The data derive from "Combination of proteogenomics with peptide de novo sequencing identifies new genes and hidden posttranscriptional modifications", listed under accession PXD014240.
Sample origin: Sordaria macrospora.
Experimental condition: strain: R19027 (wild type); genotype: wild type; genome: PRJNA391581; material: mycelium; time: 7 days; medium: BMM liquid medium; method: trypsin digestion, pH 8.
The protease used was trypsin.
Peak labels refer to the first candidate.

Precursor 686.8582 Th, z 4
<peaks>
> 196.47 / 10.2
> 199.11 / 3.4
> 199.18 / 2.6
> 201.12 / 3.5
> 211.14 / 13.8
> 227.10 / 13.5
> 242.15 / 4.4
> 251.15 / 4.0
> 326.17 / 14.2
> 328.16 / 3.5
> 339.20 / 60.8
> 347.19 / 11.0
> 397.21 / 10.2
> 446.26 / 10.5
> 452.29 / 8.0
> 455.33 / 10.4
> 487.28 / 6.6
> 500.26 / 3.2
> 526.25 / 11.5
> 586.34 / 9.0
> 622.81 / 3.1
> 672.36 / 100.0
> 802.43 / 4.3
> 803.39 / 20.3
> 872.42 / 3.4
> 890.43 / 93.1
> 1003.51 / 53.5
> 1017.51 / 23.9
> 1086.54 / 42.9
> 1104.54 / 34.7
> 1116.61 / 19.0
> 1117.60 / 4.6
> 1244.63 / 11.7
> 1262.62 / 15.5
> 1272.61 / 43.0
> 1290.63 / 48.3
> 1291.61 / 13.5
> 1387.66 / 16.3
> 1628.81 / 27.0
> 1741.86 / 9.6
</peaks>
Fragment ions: 199.11 internal PE-CO, 201.12 internal VT, 211.14 internal PL, 227.10 internal PE, 242.15 internal LQ, 251.15 b2+, 326.17 internal PEV, 328.16 y6-NH3++, 339.20 internal PLQ, 347.19 y3+, 397.21 internal PEVA, 446.26 y4+, 452.29 internal PLQI, 487.28 b4+, 500.26 b9-H2O++, 526.25 internal PEVAE, 586.34 b5+, 672.36 y6+, 802.43 b7+, 803.39 y7+, 872.42 y8-H2O+, 890.43 y8+, 1003.51 y9+, 1017.51 b9+, 1086.54 b10-H2O+, 1104.54 b10+, 1116.61 y10+, 1244.63 y11+, 1262.62 a11+, 1272.61 b11-H2O+, 1290.63 b11+, 1387.66 b12+, 1628.81 b14+
Rank 1: LHVHVTDSQSWPLQIISMPEVAEK
Conf.: 99%
Runners-up: none
Mods: none; Monoisotopic mass: 2743.4003 Da; Precursor error: +1.2 ppm; Matched intensity: 93%; Bond coverage: 16 of 23; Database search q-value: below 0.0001; From protein: Beta-hexosaminidase (SMACR_04610, A0A8S9A4X4); Location: 228-251; Precursor neutral mass: 2743.404 Da; Stretches of unproven order: L1-H2, V3-H4, T6-D7, S8-Q9, P19-E20, A22-K24